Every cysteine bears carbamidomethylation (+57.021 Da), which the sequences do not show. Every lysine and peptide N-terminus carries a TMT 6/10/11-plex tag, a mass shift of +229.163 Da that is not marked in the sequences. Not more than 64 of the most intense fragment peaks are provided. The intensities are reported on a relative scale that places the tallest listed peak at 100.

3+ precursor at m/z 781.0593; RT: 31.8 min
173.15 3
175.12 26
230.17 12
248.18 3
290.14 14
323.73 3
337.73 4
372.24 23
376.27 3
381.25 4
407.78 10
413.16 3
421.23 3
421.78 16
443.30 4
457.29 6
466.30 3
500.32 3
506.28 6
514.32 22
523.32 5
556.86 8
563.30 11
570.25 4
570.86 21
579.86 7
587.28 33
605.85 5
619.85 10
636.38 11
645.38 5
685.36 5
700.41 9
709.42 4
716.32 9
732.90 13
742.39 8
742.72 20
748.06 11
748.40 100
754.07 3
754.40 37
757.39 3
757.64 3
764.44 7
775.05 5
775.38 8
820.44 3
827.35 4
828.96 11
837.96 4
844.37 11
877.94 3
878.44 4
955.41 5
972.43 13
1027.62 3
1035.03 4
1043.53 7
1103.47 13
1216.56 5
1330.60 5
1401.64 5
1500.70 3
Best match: SKS[Phospho]VANLMQQEPAEDR
Assignment confidence: moderate, 65%
Not ruled out: S[Phospho]KSVANLMQQEPAEDR - very low, 35%
Organism: Danio rerio
Peak annotations (first sequence):
175.12 → y1
290.14 → y2
587.28 → y5
716.32 → y6
844.37 → y7
972.43 → y8
1103.47 → y9
1216.56 → y10
1330.60 → y11
1401.64 → y12
1500.70 → y13
337.73 → b2^2
421.23 → b3^2
506.28 → b5^2
563.30 → b6^2
619.85 → b7^2
685.36 → b8^2
877.94 → b11^2
570.25 → y5-17
827.35 → y7-17
955.41 → y8-17
372.24 → b3-98^2
421.78 → b4-98^2
457.29 → b5-98^2
1027.62 → b6-98
514.32 → b6-98^2
570.86 → b7-98^2
636.38 → b8-98^2
700.41 → b9-98^2
764.44 → b10-98^2
828.96 → b11-98^2
1035.03 → b15-98^2
748.40 → prec-98^3
775.05 → prec-18^3
775.38 → prec-17^3
413.16 → internal PAED
230.17 → cleaved tag
878.44 → b11^2 13C

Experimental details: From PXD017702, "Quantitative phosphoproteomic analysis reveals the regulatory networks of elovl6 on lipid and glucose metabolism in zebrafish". Sample species: Danio rerio. The peptides result from digestion with trypsin. Mass spectrometer: Q Exactive Plus. Fragmentation method: HCD.